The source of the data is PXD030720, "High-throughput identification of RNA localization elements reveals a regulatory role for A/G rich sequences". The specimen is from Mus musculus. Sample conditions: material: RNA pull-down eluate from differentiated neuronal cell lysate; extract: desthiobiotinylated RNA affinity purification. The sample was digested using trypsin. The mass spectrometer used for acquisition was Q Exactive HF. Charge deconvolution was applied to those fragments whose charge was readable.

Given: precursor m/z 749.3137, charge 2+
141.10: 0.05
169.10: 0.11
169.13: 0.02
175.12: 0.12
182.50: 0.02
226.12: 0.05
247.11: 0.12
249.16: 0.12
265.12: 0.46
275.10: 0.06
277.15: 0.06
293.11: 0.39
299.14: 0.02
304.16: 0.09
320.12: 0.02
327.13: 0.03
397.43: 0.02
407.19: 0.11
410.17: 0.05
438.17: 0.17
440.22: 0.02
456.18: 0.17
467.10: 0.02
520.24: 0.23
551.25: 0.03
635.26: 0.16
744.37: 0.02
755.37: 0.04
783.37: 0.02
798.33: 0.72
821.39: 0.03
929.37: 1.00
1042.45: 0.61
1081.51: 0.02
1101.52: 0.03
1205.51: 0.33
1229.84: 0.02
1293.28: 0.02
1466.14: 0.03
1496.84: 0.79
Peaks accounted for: y1+ +R = 175.12; y2+ +E = 304.16; y4+ +SE = 520.24; y5+ +D = 635.26; y6+ +Y = 798.33; y7+ +M = 929.37; y8+ +L = 1042.45; y9+ +Y = 1205.51; b2+ +EY = 293.11; b3+ +Y = 456.18; b2-H2O+ = 275.10; b3-H2O+ = 438.17; b4-H2O+ = 551.25; a2+ = 265.12; internal YL-CO = 249.16; internal YL = 277.15; internal YY-CO = 299.14; internal YY = 327.13; internal YYL = 440.22
Top candidate: EYYLMYDSEER
Confidence: 99%
Mods: none
Theoretical neutral mass: 1496.6130 Da
Share of listed intensity explained: 75%
Observed mass: 1496.613 Da
Residues the ladder does not order: E1-Y2, S8-E9